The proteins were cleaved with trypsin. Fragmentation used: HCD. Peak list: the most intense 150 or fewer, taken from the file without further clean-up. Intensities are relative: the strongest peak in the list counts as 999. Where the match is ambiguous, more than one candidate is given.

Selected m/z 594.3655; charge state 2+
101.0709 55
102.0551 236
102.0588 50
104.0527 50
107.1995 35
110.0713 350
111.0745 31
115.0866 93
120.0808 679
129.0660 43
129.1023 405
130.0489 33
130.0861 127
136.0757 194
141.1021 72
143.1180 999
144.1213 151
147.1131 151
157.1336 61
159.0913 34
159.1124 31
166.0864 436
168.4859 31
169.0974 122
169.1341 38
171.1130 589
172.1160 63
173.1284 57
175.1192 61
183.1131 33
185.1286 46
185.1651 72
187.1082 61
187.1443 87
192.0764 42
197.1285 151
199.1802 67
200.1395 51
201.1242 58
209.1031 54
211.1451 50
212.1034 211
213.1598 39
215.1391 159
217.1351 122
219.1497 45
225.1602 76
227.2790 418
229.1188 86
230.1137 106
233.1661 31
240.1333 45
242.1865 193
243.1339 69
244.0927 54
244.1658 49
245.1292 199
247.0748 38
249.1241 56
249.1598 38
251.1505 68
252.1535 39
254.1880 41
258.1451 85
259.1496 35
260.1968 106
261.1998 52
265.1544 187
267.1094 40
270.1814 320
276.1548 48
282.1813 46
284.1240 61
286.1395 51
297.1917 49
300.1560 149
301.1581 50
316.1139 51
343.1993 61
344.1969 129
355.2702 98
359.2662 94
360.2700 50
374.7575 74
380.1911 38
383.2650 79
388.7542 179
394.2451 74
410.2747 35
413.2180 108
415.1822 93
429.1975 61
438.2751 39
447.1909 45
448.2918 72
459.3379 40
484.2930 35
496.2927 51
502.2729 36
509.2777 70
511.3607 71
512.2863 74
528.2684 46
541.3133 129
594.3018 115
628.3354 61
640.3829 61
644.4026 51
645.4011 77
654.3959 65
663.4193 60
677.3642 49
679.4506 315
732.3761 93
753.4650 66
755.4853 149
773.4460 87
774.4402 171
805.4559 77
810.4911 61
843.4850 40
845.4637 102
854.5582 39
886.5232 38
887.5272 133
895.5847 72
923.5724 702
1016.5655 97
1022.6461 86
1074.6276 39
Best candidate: LGVLKPAPFVF, 0.99
Modified residues: none
Molecular formula: C61H94N12O12
Mass error: +4.2 ppm
Cleavages seen: 9 of 10
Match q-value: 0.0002
Precursor neutral mass: 1186.716 Da
Peptide ends: one end was not made by the enzyme
Peak labels: 166.0864 y1; 265.1544 y2; 509.2777 y4; 677.3642 y6; 805.4559 y7; 1074.6276 y10; 171.1130 b2; 270.1814 b3; 383.2650 b4; 511.3607 b5; 679.4506 b7; 388.7542 b8 2+; 923.5724 b9; 1022.6461 b10; 143.1180 a2; 242.1865 a3; 355.2702 a4; 297.1917 internal-KPA; 344.1969 internal-PFV; 394.2451 internal-KPAP; 410.2747 internal-LKPA; 413.2180 internal-PAPF; 512.2863 internal-PAPFV; 120.0808 immonium F; 144.1213 a2 isotope; 172.1160 b2 isotope